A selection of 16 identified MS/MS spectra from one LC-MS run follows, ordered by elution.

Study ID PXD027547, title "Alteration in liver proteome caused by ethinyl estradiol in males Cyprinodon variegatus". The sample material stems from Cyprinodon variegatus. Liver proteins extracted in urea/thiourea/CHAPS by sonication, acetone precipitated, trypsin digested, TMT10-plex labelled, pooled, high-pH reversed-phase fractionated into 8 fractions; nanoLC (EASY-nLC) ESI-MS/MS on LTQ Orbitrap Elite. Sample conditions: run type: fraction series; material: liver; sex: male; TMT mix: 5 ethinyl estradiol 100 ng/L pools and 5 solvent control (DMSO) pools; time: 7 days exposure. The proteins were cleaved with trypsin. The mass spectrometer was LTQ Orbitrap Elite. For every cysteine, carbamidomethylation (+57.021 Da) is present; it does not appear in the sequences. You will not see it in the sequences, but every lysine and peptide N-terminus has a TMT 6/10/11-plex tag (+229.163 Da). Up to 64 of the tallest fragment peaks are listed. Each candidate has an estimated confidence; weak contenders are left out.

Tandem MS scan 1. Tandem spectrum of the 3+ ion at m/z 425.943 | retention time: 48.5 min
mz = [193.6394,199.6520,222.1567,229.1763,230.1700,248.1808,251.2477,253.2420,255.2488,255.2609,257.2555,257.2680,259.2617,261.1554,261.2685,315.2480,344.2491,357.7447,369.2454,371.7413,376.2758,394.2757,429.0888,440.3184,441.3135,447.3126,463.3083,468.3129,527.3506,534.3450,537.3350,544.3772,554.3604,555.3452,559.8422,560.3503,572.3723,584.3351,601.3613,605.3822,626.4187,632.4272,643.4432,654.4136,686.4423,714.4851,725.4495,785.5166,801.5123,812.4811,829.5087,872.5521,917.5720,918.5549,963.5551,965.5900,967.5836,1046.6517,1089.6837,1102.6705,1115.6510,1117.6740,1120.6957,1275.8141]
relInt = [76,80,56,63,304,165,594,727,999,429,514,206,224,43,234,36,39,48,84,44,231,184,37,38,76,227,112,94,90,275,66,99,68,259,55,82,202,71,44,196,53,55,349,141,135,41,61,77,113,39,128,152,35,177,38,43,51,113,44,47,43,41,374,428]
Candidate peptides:
#1 RVSVASAK (prob. 99%)
PTMs: only the fixed ones | Theoretical neutral mass: 1274.8076 Da | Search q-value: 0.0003 | Protein match: D-arabinitol 2-dehydrogenase [ribulose-forming] (A0A3Q2EF93) | Protein's organism: Cyprinodon variegatus | Residues whose order the peaks leave open: V2-S3
Fragment ions: b1++ (193.64), tag ion (230.17), b5++ (371.74), y1 (376.28), y2 (447.31), b2-NH3 (468.31), y3 (534.35), a3 (544.38), b3-H2O (554.36), b3-NH3 (555.35), b3 (572.37), y4 (605.38), b4-NH3 (654.41), y5-H2O (686.44), b5-NH3 (725.45), a6 (801.51), b6-NH3 (812.48), b6 (829.51), precursor (1275.81)

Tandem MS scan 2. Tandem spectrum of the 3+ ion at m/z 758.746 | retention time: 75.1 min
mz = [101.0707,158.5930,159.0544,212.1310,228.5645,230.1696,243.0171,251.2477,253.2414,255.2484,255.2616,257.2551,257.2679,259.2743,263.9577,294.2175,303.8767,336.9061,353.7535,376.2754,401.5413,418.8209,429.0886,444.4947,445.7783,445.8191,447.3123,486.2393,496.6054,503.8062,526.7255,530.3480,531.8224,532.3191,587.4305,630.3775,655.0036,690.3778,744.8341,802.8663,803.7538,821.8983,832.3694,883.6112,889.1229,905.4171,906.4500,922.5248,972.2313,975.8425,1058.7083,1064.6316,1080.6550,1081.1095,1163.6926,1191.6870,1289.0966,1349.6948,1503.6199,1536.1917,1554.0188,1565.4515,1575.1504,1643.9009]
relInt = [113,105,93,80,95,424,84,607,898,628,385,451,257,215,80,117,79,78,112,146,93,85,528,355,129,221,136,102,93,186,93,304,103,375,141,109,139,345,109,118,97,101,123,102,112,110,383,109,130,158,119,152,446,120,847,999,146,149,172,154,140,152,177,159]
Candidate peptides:
#1 KFAGGSGQISECM[Oxidation]AK (prob. 90%)
PTMs: oxidation on M13 | Theoretical neutral mass: 2273.2117 Da | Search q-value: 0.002 | Protein match: Amine oxidase (A0A3Q2DHG4) | Protein's organism: Cyprinodon variegatus | Residues whose order the peaks leave open: F2-S6, I9-M13
Fragment ions: immonium Q (101.07), tag ion (230.17), b1++ (294.22), y1 (376.28), y2 (447.31), b6++ (503.81), y3-CH4SO (530.35), b7++ (532.32), b1 (587.43), y4-CH4SO (690.38), y6-CH4SO (906.45), a8 (1163.69), b8 (1191.69)

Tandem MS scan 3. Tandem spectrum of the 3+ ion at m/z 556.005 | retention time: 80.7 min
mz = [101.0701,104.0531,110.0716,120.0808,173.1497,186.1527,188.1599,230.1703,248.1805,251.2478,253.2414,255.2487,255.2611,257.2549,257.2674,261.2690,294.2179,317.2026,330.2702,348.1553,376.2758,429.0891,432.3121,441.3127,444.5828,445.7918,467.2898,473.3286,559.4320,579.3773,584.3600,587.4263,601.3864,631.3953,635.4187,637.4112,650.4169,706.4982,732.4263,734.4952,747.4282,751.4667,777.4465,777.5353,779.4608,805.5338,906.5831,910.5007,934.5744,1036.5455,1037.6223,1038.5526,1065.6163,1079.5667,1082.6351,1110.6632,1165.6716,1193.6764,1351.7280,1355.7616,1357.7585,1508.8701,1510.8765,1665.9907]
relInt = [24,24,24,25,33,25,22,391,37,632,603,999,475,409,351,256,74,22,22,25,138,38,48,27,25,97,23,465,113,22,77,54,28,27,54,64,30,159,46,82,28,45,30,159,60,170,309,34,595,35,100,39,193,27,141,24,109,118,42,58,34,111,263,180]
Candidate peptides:
#1 KFAEMQPK (prob. 99%)
PTMs: only the fixed ones | Theoretical neutral mass: 1664.9892 Da | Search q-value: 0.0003 | Protein match: Eukaryotic translation elongation factor 1 gamma (A0A3Q2GQB4) | Protein's organism: Cyprinodon variegatus | Residues whose order the peaks leave open: none
Fragment ions: immonium Q (101.07), immonium M (104.05), immonium F (120.08), tag ion (230.17), b1++ (294.22), FAE internal (348.16), y1 (376.28), y2 (473.33), a1 (559.43), y3-NH3 (584.36), b1 (587.43), y3 (601.39), a2 (706.50), y4 (732.43), b2 (734.50), a3 (777.54), b3 (805.53), a4 (906.58), b4 (934.57), a5 (1037.62), b5 (1065.62), y7 (1079.57), a6 (1165.67), b6 (1193.68), precursor (1665.99)

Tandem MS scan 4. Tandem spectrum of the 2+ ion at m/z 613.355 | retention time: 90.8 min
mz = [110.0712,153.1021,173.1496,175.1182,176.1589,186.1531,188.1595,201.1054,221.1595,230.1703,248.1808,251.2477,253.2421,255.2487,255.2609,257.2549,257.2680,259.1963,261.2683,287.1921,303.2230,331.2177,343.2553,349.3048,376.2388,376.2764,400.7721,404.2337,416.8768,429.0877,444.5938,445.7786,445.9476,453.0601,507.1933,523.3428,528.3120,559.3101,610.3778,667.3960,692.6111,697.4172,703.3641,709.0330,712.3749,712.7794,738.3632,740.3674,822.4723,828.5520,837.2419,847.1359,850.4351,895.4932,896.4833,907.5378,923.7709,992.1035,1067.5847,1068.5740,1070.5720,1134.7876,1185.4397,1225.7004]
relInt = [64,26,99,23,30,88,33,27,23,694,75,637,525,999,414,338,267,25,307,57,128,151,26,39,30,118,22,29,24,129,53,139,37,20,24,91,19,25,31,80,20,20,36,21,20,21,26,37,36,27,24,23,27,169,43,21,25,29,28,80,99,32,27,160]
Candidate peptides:
#1 TPMGSFK (prob. 90%)
PTMs: only the fixed ones | Theoretical neutral mass: 1224.6942 Da | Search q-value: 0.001 | Protein match: acetyl-CoA C-acetyltransferase (A0A3Q2DB27) | Protein's organism: Cyprinodon variegatus | Residues whose order the peaks leave open: P2-M3
Fragment ions: tag ion (230.17), a1 (303.22), b1 (331.22), y1 (376.28), y2 (523.34), b3 (559.31), y3 (610.38), y4 (667.40), b5 (703.36), b6 (850.44), y6 (895.49), precursor (1225.70)

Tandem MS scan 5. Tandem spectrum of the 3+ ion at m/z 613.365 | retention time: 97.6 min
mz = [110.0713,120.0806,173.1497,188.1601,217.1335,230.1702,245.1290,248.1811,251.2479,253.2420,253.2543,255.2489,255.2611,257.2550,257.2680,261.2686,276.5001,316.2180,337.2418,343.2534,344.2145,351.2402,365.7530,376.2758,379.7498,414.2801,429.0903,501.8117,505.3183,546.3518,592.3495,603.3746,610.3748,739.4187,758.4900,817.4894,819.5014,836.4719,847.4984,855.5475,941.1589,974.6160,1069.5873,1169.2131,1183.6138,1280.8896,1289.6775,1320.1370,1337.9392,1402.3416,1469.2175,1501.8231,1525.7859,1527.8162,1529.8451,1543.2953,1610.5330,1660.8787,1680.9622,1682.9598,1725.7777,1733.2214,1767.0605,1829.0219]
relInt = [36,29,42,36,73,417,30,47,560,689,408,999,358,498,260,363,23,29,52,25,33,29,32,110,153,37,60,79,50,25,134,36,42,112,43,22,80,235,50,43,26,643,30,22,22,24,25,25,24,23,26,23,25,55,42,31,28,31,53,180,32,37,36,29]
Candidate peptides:
#1 NKGPFPFSEK (prob. 90%)
PTMs: only the fixed ones | Theoretical neutral mass: 1837.0707 Da | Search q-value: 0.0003 | Protein match: Clathrin interactor 1a (A0A3Q2CV49) | Protein's organism: Cyprinodon variegatus | Residues whose order the peaks leave open: none
Fragment ions: immonium F (120.08), tag ion (230.17), a1 (316.22), b1 (344.21), b2++ (351.24), y1 (376.28), b3++ (379.75), b5++ (501.81), y2 (505.32), y3 (592.35), y4 (739.42), b3 (758.49), y5 (836.47), b4 (855.55)

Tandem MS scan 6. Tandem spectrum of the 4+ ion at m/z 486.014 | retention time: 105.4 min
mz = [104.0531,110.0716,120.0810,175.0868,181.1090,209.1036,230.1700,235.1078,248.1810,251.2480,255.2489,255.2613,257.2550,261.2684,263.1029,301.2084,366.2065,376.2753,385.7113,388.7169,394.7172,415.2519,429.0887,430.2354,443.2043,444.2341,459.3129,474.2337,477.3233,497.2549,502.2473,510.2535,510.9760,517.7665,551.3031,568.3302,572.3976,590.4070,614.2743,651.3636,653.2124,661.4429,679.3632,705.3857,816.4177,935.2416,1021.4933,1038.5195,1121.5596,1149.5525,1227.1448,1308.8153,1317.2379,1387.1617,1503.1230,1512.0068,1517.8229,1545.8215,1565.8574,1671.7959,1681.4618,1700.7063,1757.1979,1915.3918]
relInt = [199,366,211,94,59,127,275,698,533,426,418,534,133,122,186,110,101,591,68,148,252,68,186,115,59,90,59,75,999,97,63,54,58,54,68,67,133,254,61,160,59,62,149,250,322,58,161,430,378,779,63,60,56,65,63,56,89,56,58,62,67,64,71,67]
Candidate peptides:
#1 DFAHSSFQMALTK (prob. 99%)
PTMs: only the fixed ones | Theoretical neutral mass: 1940.0232 Da | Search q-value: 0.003 | Protein match: Isocitrate dehydrogenase [NADP] (A0A3Q2C9H4) | Protein's organism: Cyprinodon variegatus | Residues whose order the peaks leave open: D1-F7
Fragment ions: immonium M (104.05), immonium H (110.07), immonium F (120.08), tag ion (230.17), y1 (376.28), FAHS internal (443.20), y2-H2O (459.31), y2 (477.32), b7-H2O++ (502.25), y3-H2O (572.40), y3 (590.41), y4 (661.44), b7 (1021.49), a8 (1121.56), b8 (1149.55)

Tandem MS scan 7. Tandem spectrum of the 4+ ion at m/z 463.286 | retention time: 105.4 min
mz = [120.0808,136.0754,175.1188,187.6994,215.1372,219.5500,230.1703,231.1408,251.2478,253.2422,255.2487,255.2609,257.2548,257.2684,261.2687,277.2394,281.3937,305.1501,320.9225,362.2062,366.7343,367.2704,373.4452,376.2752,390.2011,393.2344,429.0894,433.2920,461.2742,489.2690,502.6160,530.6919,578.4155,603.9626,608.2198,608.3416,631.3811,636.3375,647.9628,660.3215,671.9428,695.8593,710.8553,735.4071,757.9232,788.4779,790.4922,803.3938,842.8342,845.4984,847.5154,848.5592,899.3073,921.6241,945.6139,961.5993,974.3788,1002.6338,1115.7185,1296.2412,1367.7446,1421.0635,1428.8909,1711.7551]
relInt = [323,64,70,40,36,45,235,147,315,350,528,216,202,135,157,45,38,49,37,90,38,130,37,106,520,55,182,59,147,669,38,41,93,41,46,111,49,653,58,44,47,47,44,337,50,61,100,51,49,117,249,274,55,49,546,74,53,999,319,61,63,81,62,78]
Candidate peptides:
#1 CVFVIGPDKK (prob. 99%)
PTMs: only the fixed ones | Theoretical neutral mass: 1849.1104 Da | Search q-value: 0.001 | Protein match: Peroxiredoxin-6 (A0A3Q2E494) | Protein's organism: Cyprinodon variegatus | Residues whose order the peaks leave open: none
Fragment ions: immonium F (120.08), tag ion (230.17), a1 (362.21), y2++ (367.27), y1 (376.28), b1 (390.20), a2 (461.27), b2 (489.27), a3 (608.34), b3 (636.34), b4 (735.41), y3 (848.56), y4 (945.61), y5 (1002.63), y6 (1115.72)

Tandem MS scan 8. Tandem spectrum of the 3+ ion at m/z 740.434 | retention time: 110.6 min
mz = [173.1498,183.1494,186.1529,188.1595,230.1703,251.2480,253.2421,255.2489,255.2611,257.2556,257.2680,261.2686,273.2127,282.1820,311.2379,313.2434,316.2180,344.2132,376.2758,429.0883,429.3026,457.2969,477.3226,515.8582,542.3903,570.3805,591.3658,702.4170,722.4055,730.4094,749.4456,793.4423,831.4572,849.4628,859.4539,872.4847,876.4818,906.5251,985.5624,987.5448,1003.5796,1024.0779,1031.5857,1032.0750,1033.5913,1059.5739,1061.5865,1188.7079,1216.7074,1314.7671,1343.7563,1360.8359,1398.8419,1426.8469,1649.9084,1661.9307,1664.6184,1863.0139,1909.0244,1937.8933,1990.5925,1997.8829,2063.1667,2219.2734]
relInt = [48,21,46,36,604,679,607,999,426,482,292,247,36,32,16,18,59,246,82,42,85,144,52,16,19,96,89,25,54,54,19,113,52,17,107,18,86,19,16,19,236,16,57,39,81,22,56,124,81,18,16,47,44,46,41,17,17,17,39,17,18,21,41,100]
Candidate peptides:
#1 NILCEKPLAMNTK (prob. 99%)
PTMs: only the fixed ones | Theoretical neutral mass: 2218.2786 Da | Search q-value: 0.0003 | Protein match: Trans-1,2-dihydrobenzene-1,2-diol dehydrogenase (A0A3Q2DB55) | Protein's organism: Cyprinodon variegatus | Residues whose order the peaks leave open: none
Fragment ions: tag ion (230.17), PLA internal (282.18), a1 (316.22), b1 (344.21), y1 (376.28), a2 (429.30), b2 (457.30), y2 (477.32), a3 (542.39), b3 (570.38), y3 (591.37), a4 (702.42), y4 (722.41), b4 (730.41), b9++ (749.45), y5 (793.44), a5 (831.46), b5 (859.45), y6 (906.53), y7-H2O (985.56), y7 (1003.58), a6 (1188.71), b6 (1216.71), y8 (1360.84), b8 (1426.85), y10 (1649.91), precursor (2219.27)

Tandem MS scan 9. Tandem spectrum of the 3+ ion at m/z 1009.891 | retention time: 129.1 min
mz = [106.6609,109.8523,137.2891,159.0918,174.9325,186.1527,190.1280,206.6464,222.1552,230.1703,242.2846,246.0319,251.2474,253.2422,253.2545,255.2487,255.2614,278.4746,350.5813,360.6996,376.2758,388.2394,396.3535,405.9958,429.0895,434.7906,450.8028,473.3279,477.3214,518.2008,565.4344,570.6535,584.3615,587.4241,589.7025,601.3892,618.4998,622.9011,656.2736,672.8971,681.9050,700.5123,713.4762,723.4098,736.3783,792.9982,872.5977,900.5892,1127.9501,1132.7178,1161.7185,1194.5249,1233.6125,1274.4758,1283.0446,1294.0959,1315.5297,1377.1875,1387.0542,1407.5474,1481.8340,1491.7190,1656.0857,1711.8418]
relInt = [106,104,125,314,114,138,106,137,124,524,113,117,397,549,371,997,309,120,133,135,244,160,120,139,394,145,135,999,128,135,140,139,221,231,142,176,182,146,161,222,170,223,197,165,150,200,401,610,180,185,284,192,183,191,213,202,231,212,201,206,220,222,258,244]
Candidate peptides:
#1 KLAEPYTTWCQGTYGVIQPK (prob. 90%)
PTMs: only the fixed ones | Theoretical neutral mass: 3026.6508 Da | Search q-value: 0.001 | Protein match: MICOS complex subunit (A0A3Q2E0I7) | Protein's organism: Cyprinodon variegatus | Residues whose order the peaks leave open: A3-E4, P5-T8, W9-I17
Fragment ions: immonium W (159.09), tag ion (230.17), y1 (376.28), b4++ (450.80), y2 (473.33), y3-NH3 (584.36), b1 (587.42), y3 (601.39), b8-H2O++ (672.90), b8++ (681.91), b2 (700.51), a4 (872.60), b4 (900.59)

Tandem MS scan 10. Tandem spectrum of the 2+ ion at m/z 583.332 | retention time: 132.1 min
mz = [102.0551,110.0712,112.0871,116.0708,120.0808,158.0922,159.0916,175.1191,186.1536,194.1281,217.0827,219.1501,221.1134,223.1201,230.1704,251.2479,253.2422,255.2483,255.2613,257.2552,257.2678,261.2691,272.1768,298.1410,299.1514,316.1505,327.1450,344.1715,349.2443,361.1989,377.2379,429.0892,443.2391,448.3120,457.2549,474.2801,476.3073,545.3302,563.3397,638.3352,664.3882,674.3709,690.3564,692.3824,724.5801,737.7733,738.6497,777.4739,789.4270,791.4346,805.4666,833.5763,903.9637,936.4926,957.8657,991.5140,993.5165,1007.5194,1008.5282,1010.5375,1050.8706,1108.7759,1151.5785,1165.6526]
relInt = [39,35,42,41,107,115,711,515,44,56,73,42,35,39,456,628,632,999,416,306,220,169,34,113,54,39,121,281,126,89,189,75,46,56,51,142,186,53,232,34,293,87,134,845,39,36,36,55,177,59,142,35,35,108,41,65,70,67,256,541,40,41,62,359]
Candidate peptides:
#1 FVSELWR (prob. 99%)
PTMs: only the fixed ones | Theoretical neutral mass: 1164.6494 Da | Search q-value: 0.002 | Protein match: Myosin-9 (A0A3Q2DV74) | Protein's organism: Cyprinodon variegatus | Residues whose order the peaks leave open: none
Fragment ions: immonium E (102.06), immonium R-NH3 (112.09), immonium F (120.08), y1-NH3 (158.09), immonium W (159.09), y1 (175.12), tag ion (230.17), VSE-H2O internal (298.14), VSE internal (316.15), y2-NH3 (344.17), a1 (349.24), y2 (361.20), b1 (377.24), a2 (448.31), y3-NH3 (457.25), y3 (474.28), b2 (476.31), b3-H2O (545.33), b3 (563.34), a4 (664.39), b4-H2O (674.37), y5 (690.36), b4 (692.38), a5 (777.47), y6 (789.43), b5 (805.47), precursor (1165.65)

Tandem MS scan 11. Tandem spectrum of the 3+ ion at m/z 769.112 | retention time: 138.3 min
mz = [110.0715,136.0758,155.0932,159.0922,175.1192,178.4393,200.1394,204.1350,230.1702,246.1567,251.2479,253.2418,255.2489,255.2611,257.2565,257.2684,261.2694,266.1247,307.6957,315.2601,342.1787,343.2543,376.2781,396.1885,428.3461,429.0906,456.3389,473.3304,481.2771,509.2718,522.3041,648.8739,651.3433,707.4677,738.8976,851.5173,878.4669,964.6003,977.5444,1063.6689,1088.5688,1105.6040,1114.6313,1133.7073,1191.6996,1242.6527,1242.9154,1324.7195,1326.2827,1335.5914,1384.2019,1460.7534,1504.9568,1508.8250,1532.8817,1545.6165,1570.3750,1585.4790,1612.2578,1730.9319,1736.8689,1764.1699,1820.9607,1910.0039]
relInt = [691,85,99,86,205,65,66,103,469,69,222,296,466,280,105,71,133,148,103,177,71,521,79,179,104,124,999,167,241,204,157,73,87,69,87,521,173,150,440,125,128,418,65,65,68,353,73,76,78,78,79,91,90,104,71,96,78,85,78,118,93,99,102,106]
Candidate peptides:
#1 IIPPGSGIVHQVNLEYLAR (prob. 99%)
PTMs: only the fixed ones | Theoretical neutral mass: 2304.3157 Da | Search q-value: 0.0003 | Protein match: aconitate hydratase (A0A3Q2DEW0) | Protein's organism: Cyprinodon variegatus | Residues whose order the peaks leave open: P3-G5, S6-G7, N13-L14, Y16-L17
Fragment ions: immonium H (110.07), immonium Y (136.08), y1 (175.12), tag ion (230.17), y2 (246.16), HQ internal (266.12), a1 (315.26), QVN internal (342.18), b1 (343.25), PPGSG internal (396.19), a2 (428.35), b2 (456.34), PPGSGI internal (509.27), y4 (522.30), y5 (651.34), b5 (707.47), b7 (851.52), y7 (878.47), b8 (964.60), y8 (977.54), b9 (1063.67), y9-NH3 (1088.57), y9 (1105.60), y10 (1242.65), y11-NH3 (1324.72)

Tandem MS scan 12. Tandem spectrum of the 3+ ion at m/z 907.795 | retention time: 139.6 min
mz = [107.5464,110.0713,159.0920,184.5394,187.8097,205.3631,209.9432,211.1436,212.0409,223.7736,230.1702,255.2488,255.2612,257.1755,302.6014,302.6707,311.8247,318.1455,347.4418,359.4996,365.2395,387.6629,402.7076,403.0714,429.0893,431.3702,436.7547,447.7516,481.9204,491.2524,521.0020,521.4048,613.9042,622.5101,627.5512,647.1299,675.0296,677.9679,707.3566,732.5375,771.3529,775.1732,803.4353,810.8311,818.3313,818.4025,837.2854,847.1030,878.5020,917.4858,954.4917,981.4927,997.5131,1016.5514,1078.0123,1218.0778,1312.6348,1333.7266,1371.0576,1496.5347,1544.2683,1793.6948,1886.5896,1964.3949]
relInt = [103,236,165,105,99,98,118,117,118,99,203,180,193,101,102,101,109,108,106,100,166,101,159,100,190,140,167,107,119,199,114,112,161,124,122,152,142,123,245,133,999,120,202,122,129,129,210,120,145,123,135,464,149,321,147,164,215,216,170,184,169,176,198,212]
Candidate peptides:
#1 YM[Oxidation]SSGPLVVMVWEGHNVVQTSR (prob. 90%)
PTMs: oxidation on M2 | Theoretical neutral mass: 2720.3617 Da | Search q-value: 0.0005 | Residues whose order the peaks leave open: Y1-G5, P6-L7, V8-V11, W12-E13, G14-H15, N16-V18, Q19-R22
Fragment ions: immonium H (110.07), immonium W (159.09), tag ion (230.17), a1 (365.24), y4 (491.25), b5-CH4SO (707.36), b5 (771.35), y7 (803.44), b7-CH4SO (917.49), b7 (981.49), y9 (997.51), y11 (1312.63)

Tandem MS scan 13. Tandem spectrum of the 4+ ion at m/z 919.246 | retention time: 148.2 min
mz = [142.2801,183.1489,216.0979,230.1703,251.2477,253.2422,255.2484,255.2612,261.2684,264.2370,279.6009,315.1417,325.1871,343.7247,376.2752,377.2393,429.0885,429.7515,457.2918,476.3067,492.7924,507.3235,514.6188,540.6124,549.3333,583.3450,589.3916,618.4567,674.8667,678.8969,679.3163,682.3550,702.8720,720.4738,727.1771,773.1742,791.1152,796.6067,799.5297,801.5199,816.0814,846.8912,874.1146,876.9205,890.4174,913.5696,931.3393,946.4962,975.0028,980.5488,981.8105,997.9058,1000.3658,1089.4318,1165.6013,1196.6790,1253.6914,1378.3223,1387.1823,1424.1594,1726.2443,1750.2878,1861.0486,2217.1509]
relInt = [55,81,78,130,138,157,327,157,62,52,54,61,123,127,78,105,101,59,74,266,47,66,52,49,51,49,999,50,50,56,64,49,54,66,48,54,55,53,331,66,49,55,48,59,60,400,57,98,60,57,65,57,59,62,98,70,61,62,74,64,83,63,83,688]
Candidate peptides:
#1 FVLPLNVTNETPLDQNLNTRPSSSATCVK (prob. 90%)
PTMs: only the fixed ones | Theoretical neutral mass: 3672.9551 Da | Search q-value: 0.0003 | Protein match: Carotenoid-cleaving dioxygenase, mitochondrial (A0A3Q2DIA0) | Protein's organism: Cyprinodon variegatus | Residues whose order the peaks leave open: P4-L5, V7-T11, P12-D14, Q15-R20, P21-V28
Fragment ions: TN internal (216.10), tag ion (230.17), PLN internal (325.19), y1 (376.28), b1 (377.24), b2 (476.31), b3 (589.39), y11-H2O++ (702.87), b5 (799.53), b6 (913.57), y15++ (946.50), y9 (1165.60), y18 (2217.15)

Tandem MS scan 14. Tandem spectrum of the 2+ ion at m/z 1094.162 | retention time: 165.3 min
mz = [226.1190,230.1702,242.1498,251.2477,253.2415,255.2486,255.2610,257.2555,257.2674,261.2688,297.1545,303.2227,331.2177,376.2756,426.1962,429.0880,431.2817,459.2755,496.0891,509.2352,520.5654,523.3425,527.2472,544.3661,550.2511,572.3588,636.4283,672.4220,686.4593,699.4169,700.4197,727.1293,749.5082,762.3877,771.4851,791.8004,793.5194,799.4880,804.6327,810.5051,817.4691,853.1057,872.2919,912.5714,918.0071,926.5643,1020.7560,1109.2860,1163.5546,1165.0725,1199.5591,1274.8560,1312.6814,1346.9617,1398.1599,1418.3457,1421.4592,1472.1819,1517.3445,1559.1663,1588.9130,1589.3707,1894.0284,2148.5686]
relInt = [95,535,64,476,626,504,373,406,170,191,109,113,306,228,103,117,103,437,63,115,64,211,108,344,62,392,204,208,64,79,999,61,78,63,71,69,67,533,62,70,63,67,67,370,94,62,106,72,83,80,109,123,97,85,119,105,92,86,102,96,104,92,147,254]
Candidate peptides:
#1 TQIQVLPAGAETILFK (prob. 99%)
PTMs: only the fixed ones | Theoretical neutral mass: 2186.3080 Da | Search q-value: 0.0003 | Protein match: Scinderin like b (A0A3Q2DR80) | Protein's organism: Cyprinodon variegatus | Residues whose order the peaks leave open: P7-T12
Fragment ions: PAG internal (226.12), tag ion (230.17), PAGA internal (297.15), a1 (303.22), b1 (331.22), y1 (376.28), PAGAE internal (426.20), a2 (431.28), b2 (459.28), y2 (523.34), PAGAET internal (527.25), a3 (544.37), b3 (572.36), y3 (636.43), a4 (672.42), b4 (700.42), y4 (749.51), b5 (799.49), b6 (912.57)

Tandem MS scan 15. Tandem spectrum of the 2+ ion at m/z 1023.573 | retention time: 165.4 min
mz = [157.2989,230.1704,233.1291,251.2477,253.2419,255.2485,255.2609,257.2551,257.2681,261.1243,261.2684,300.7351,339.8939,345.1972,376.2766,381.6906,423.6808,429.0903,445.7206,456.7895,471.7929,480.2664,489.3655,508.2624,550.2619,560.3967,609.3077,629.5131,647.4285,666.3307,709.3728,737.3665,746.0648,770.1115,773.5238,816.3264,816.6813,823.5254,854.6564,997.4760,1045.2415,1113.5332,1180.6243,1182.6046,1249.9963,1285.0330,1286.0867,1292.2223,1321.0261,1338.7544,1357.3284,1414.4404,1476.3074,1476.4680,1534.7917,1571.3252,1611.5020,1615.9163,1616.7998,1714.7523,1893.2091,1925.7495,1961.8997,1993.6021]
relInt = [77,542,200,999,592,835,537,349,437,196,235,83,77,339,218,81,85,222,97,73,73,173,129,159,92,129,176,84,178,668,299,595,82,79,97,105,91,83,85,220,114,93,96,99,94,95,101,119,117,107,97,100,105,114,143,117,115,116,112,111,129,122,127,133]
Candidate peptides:
#1 DYTGAPYFAAISALK (prob. 99%)
PTMs: only the fixed ones | Theoretical neutral mass: 2045.1239 Da | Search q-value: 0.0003 | Residues whose order the peaks leave open: P6-Y7, F8-I11, A13-L14
Fragment ions: tag ion (230.17), b1 (345.20), y1 (376.28), a2 (480.27), b2 (508.26), PYFAA internal (550.26), y3 (560.40), b3 (609.31), y4 (647.43), b4 (666.33), a5 (709.37), b5 (737.37), b7 (997.48)

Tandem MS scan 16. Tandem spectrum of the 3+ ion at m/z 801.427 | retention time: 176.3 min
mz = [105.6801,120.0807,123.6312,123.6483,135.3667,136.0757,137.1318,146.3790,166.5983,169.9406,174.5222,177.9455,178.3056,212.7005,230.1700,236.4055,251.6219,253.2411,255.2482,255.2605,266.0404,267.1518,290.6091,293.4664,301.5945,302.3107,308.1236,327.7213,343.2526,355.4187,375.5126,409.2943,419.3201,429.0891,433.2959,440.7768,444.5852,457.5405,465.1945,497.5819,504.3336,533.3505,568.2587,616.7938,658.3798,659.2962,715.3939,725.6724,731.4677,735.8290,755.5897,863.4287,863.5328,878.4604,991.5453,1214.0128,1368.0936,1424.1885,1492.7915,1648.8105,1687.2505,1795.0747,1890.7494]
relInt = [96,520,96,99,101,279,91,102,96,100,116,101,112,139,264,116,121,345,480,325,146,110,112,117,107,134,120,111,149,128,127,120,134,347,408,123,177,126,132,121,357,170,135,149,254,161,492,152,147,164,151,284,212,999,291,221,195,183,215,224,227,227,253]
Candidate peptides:
#1 LWEGYLFNMGSGSNLAGK (prob. 90%)
PTMs: only the fixed ones | Theoretical neutral mass: 2401.2506 Da | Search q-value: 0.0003 | Protein match: Glutathione S-transferase rho (A0A3Q2D2X7) | Protein's organism: Cyprinodon variegatus | Residues whose order the peaks leave open: W2-E3, F7-S13, N14-L15, G17-K18
Fragment ions: immonium F (120.08), immonium Y (136.08), tag ion (230.17), b1 (343.25), y2 (433.30), y3 (504.33), b3 (658.38), b4 (715.39), y5 (731.47), b5 (878.46), b6 (991.55)